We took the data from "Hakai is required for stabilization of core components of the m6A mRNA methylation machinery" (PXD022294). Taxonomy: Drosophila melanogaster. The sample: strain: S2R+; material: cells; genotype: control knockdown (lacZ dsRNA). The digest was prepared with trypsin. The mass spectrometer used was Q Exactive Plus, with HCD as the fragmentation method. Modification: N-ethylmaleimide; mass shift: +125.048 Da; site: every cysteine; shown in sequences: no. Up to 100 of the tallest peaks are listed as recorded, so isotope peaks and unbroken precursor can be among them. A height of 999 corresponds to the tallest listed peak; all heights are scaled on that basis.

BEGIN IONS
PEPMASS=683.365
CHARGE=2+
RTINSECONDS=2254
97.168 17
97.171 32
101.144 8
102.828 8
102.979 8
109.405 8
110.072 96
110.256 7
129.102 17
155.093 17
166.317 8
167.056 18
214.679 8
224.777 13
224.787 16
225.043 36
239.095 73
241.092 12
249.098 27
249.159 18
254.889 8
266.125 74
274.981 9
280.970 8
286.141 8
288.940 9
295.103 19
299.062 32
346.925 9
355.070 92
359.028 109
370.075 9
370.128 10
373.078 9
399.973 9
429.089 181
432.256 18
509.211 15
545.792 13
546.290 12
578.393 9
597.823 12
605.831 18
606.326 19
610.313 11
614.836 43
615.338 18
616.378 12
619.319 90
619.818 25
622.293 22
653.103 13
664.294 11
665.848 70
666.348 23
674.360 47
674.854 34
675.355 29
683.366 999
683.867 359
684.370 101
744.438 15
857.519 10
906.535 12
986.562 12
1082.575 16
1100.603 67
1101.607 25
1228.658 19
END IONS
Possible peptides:
1. HQNEIQAIREK 99%
Molecular formula: C57H96N20O19 | From protein: Eukaryotic translation initiation factor 3 subunit A (eIF3a, Q9VN25) | Organism: Drosophila melanogaster | Measured neutral mass: 1364.715 Da
Fragment annotation: 432.256 -> y3; 616.378 -> y5; 744.438 -> y6; 857.519 -> y7; 986.562 -> y8; 1100.603 -> y9; 1228.658 -> y10; 614.836 -> y10^2; 266.125 -> b2; 509.211 -> b4; 622.293 -> b5; 545.792 -> b9^2; 610.313 -> b10^2; 129.102 -> y1-H2O; 605.831 -> y10-H2O^2; 606.326 -> y10-NH3^2; 249.098 -> b2-NH3; 674.360 -> precursor-H2O^2; 674.854 -> precursor-NH3^2; 683.366 -> precursor^2; 110.072 -> Imm-H; 546.290 -> b9^2 iso1; 615.338 -> y10^2 iso1; 675.355 -> precursor-NH3^2 iso1; 683.867 -> precursor^2 iso1; 684.370 -> precursor^2 iso2; 1101.607 -> y9 iso1